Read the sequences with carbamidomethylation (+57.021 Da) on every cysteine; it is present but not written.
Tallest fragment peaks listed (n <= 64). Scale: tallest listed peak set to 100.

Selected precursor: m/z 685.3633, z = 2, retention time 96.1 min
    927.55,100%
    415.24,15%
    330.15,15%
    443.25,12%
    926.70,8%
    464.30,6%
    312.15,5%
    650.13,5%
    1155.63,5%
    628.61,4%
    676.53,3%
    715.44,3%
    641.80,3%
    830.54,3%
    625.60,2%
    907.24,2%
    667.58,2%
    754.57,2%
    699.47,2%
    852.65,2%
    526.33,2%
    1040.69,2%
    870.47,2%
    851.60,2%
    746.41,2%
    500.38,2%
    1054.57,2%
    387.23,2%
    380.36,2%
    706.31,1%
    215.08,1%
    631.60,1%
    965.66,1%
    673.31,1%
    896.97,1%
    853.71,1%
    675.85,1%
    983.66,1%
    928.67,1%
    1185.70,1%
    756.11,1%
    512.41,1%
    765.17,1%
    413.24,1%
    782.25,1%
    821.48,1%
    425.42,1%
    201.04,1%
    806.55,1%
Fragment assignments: 500.38: y4, 628.61: y5, 699.47: y6, 830.54: y7, 927.55: y8, 464.30: y8++, 1155.63: y10, 330.15: b3, 443.25: b4, 1185.70: b11, 312.15: b3-H2O, 415.24: a4, 676.53: p-H2O++, 928.67: y8 M+1
Proposed peptides:
  ITDIPMAQLAMR(+10.01) - 99%
Mods: a heavy SILAC label on R12 | Calculated monoisotopic mass: 1368.7133 Da | Intensity explained: 72% | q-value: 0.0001 | Organism: Staphylococcus aureus | Precursor neutral mass: 1368.712 Da

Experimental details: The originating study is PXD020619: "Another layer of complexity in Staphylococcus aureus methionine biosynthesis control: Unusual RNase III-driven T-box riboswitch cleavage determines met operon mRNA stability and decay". Species sampled: Staphylococcus aureus subsp. aureus str. Newman. The protein sample was treated with trypsin for digestion. Fragmentation: CID. Fragment masses are of low resolution, good to about 0.5 m/z.